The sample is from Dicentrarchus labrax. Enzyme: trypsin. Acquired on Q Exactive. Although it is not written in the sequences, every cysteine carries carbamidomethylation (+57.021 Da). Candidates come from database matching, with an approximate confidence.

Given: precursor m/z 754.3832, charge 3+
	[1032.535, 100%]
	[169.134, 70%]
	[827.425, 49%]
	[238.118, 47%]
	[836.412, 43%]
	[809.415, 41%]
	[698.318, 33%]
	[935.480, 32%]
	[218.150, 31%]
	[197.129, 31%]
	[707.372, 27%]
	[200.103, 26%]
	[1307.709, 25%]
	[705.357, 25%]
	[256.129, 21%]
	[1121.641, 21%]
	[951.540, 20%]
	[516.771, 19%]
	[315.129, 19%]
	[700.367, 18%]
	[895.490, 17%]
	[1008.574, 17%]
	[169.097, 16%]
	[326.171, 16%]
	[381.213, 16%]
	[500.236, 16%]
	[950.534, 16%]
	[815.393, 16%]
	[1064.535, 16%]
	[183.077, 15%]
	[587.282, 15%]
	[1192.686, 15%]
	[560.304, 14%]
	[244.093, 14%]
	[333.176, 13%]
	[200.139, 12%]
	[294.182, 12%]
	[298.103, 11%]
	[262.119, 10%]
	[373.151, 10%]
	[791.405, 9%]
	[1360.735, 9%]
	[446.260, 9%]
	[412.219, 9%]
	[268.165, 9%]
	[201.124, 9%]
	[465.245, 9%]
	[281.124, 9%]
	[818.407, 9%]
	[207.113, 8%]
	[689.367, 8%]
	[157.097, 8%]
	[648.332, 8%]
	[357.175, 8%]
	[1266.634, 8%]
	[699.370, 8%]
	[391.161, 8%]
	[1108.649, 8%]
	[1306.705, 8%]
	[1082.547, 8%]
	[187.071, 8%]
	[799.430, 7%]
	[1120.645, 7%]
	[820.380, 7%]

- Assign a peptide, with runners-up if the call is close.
  ASGPGLTSGVPASFPVEFNIDAK [99%]

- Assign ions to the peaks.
  1032.535 y9; 827.425 b10; 238.118 internal-PAS-H2O; 836.412 y7; 809.415 b10-H2O; 935.480 y8; 218.150 y2; 707.372 y6; 256.129 internal-PAS; 516.771 y9++; 700.367 internal-PVEFNI; 326.171 internal-PVE; 1064.535 b13-H2O; 587.282 internal-PVEFN; 560.304 y5; 333.176 y3; 200.139 y2-H2O; 373.151 internal-EFN-H2O; 446.260 y4; 268.165 internal-PGL; 201.124 y2-NH3; 465.245 b6-H2O; 818.407 y7-H2O; 689.367 y6-H2O; 1266.634 y11; 391.161 internal-EFN; 1082.547 b13; 799.430 a10

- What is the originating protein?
  Filamin B (flnbl, A0A8C4EKW6), residues 1538 to 1560.

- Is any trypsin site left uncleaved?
  Zero.

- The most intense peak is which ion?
  m/z 1032.535, ion y9, the last 9 residues (PVEFNIDAK), charge 1+.

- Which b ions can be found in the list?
  b10 and b13.